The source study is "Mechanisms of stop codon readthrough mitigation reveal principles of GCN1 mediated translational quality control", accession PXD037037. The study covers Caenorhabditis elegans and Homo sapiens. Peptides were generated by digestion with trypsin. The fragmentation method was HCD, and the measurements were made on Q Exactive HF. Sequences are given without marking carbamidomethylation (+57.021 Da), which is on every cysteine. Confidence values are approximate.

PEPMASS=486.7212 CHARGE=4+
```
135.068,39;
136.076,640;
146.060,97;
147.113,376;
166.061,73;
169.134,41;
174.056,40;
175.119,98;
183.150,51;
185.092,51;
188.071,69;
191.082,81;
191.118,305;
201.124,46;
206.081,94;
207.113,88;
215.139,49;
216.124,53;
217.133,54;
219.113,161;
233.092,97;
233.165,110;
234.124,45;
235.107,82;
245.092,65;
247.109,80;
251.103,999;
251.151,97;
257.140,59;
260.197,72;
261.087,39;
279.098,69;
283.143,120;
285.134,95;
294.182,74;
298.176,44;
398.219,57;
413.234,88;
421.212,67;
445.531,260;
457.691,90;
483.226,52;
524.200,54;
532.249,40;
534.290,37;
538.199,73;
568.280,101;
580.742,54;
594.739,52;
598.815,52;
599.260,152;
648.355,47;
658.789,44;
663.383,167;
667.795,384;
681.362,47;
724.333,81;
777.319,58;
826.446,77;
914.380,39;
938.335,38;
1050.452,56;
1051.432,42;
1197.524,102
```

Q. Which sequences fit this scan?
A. {"DYAFIHFN[Deamidated]ERDDCLK": 0.85}

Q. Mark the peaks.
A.
136.076: immonium Y
147.113: y1
191.118: internal-AF-28
207.113: internal-YA-28
219.113: internal-AF
235.107: internal-YA
251.103: a2
251.151: internal-IH
257.140: internal-HF-28
260.197: y2
261.087: b2-18
279.098: b2
285.134: internal-HF
398.219: internal-FIH
445.531: y10^3
483.226: y11^3
532.249: y12^3
599.260: y9^2
658.789: y10-18^2
667.795: y10^2
724.333: y11^2
1050.452: y8
1197.524: y9